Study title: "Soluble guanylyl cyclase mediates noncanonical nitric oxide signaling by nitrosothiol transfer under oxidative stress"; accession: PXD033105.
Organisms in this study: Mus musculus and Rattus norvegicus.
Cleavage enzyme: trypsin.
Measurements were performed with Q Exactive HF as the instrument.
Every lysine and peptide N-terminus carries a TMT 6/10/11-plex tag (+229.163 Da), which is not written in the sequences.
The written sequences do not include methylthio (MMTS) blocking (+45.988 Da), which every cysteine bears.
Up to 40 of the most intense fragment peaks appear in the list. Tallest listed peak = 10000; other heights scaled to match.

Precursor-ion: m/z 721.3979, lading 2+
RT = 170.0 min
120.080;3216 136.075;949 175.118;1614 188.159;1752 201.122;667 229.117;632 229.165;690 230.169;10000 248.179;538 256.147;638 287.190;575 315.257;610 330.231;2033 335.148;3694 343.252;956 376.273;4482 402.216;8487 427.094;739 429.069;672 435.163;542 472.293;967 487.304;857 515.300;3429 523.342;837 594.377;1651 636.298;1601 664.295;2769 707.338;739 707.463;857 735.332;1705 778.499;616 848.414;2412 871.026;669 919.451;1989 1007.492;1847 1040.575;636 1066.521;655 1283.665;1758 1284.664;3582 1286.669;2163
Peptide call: GDLCALAFK
Estimated confidence: 0.99
PTMs: only the fixed ones
Molecular formula: C59[13C]8H110N12[15N]2O16S2
Calculated mass: 1440.7875 Da
Error: -4.3 ppm
Observed mass: 1440.781 Da
Residues the ladder does not order: none
Interpreted peaks:
  376.273 y1
  523.342 y2
  594.377 y3
  707.463 y4
  778.499 y5
  1040.575 y7
  287.190 b1
  402.216 b2
  515.300 b3
  664.295 b4
  735.332 b5
  848.414 b6
  919.451 b7
  1066.521 b8
  487.304 a3
  636.298 a4
  707.338 a5
  201.122 int DL-CO
  229.117 int DL
  120.080 immonium F
  230.169 cleaved tag